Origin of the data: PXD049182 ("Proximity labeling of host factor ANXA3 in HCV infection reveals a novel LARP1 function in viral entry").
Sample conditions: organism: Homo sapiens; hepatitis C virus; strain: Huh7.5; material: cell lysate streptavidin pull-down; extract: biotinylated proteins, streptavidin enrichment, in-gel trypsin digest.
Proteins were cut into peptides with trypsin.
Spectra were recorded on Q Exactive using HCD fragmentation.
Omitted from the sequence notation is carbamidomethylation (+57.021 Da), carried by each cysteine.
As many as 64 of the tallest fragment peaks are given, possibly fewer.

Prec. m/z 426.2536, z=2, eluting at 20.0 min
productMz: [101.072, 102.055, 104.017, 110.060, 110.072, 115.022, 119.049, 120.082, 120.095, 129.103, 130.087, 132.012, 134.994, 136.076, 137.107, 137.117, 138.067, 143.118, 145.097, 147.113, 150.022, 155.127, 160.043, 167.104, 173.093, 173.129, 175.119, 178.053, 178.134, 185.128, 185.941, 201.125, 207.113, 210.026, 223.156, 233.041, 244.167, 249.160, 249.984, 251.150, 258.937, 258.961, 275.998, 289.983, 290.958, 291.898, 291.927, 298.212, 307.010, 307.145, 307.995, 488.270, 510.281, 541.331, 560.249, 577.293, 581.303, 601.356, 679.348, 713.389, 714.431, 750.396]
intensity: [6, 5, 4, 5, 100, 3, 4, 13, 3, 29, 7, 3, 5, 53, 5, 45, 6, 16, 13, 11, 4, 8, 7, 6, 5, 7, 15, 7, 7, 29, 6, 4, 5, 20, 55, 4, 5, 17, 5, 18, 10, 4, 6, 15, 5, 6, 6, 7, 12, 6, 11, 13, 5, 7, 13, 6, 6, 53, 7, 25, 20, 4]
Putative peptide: HIITTTR[Label:13C(6)15N(4)] [95%]
Calculated monoisotopic mass: 850.4900 Da
Error: +3.1 ppm
Bonds covered: 4 of 6
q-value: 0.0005
Protein match: 3'(2'),5'-bisphosphate nucleotidase 1 (BPNT1, O95861)
Stretches of unproven order: none
Marked peaks:
* 110.072 = immonium H
* 185.128 = y(1)
* 223.156 = a(2)
* 251.150 = b(2)
* 488.270 = y(4)
* 601.356 = y(5)
* 714.431 = y(6)